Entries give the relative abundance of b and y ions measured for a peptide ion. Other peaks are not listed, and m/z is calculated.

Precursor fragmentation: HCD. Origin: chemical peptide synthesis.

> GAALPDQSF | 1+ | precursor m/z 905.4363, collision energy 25
129.066: 0.01 b2
166.086: 0.01 y1
200.103: 0.06 b3
313.187: 0.04 b4
381.177: 0.04 y3
410.240: 0.01 b5
496.204: 0.01 y4
525.267: 0.01 b6
593.257: 1.00 y5
653.325: 0.07 b7
706.341: 0.10 y6
740.357: 0.06 b8
777.378: 0.02 y7

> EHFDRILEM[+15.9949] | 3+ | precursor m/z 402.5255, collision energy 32
166.053: 1.00 y1
267.109: 0.38 b2
343.156: 0.31 b5²⁺
399.698: 0.19 b6²⁺
456.240: 0.26 b7²⁺
685.305: 0.18 b5
798.389: 0.10 b6

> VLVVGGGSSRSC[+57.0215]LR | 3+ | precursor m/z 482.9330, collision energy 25
175.119: 0.01 y1
213.160: 0.21 b2
312.228: 0.07 b3
411.297: 0.01 b4
461.730: 0.01 y8²⁺
490.241: 0.04 y9²⁺
518.751: 0.38 y10²⁺
568.285: 0.54 y11²⁺
617.820: 1.00 y12²⁺
674.362: 0.11 y13²⁺

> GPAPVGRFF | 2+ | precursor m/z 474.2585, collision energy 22
155.081: 0.31 b2
166.086: 0.02 y1
226.119: 0.50 b3
313.155: 0.01 y2
318.185: 0.01 b7²⁺
323.171: 0.03 b4
361.703: 1.00 y6²⁺
391.719: 0.03 b8²⁺
397.221: 0.13 y7²⁺
422.240: 0.04 b5
445.748: 0.04 y8²⁺
469.256: 0.01 y3
479.261: 0.01 b6
526.277: 0.10 y4
625.346: 0.08 y5
635.362: 0.01 b7
722.398: 1.00 y6
782.431: 0.02 b8
793.436: 0.22 y7

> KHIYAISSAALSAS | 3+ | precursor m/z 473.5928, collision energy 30
106.050: 1.00 y1
177.087: 0.28 y2
264.119: 0.05 y3
266.161: 0.05 b2
307.176: 0.05 b5²⁺
363.719: 0.04 b6²⁺
379.245: 0.09 b3
407.235: 0.06 b7²⁺
450.751: 0.08 b8²⁺
486.269: 0.30 b9²⁺
521.788: 0.38 b10²⁺
542.309: 0.08 b4
578.330: 0.04 b11²⁺
613.346: 0.33 b5
621.846: 0.06 b12²⁺
726.430: 0.20 b6
813.462: 0.05 b7
900.494: 0.06 b8
971.531: 0.17 b9
1042.568: 0.37 b10